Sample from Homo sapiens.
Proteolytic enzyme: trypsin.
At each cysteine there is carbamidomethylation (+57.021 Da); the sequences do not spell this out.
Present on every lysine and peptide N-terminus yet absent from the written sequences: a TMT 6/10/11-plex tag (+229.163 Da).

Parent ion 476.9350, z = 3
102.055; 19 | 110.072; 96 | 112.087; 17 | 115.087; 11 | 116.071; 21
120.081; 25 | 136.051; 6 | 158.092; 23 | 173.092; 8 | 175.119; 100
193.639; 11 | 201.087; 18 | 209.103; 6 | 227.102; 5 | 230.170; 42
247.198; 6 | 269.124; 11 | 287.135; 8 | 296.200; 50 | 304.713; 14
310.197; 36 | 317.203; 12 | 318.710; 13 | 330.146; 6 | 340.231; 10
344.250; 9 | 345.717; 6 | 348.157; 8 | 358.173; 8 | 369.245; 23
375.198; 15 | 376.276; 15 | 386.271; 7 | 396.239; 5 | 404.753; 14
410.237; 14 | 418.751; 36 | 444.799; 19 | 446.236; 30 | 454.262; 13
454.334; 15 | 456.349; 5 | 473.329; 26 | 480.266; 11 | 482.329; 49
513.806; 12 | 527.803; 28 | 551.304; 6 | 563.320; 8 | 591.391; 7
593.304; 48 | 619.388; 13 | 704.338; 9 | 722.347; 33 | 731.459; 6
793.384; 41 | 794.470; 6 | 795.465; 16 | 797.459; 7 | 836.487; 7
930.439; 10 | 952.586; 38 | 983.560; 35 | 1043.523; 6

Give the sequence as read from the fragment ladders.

Precursor m/z 476.9350 at 3+ works out to 1427.783 Da neutral mass.

From the C-terminus, the y series, with water plus one proton (19.018) as its origin:
y1 175.119: +156.101 = R
y3 375.198: +200.079 = perhaps A + E (order unknown)
y4 446.236: +71.038 = A
y5 593.304: +147.068 = F
y6 722.347: +129.043 = E
y7 793.384: +71.037 = A
y8 930.439: +137.055 = H
y9 1043.523: +113.084 = L/I
Intact peptide (MH+) less the final y ion: 385.27 = R with the terminal +229.16

b ions read from the N-terminal end; the starting point is a proton (1.007):
b1 386.271: +385.264 = R with the terminal +229.16
b? 836.487: +450.216 = an open gap
b? 983.560: +147.073 = F

Result: RLHAEFA<gap 200.079>R, incomplete where a mass is shown. L = Leu or Ile.

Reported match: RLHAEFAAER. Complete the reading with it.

The gap of 200.079 is AE, calculated 200.080.
Its calculated mass is 1427.784 Da, and the precursor gives 1427.783.

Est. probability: 99%
Annotation:
* 102.055 = imm. E
* 110.072 = imm. H
* 112.087 = imm. R-NH3
* 120.081 = imm. F
* 158.092 = y1-NH3
* 173.092 = AE-CO internal
* 175.119 = y1
* 193.639 = b1++
* 201.087 = AE internal
* 209.103 = HA internal
* 230.170 = intact tag
* 287.135 = y2-NH3
* 310.197 = b3-NH3++
* 318.710 = b3++
* 330.146 = AEF-H2O internal
* 345.717 = b4-NH3++
* 348.157 = AEF internal
* 358.173 = y3-NH3
* 375.198 = y3
* 386.271 = b1
* 410.237 = b5-NH3++
* 418.751 = b5++
* 446.236 = y4
* 482.329 = b2-NH3
* 527.803 = b7++
* 563.320 = b8++
* 593.304 = y5
* 619.388 = b3-NH3
* 704.338 = y6-H2O
* 722.347 = y6
* 793.384 = y7
* 836.487 = b5
* 930.439 = y8
* 983.560 = b6
* 1043.523 = y9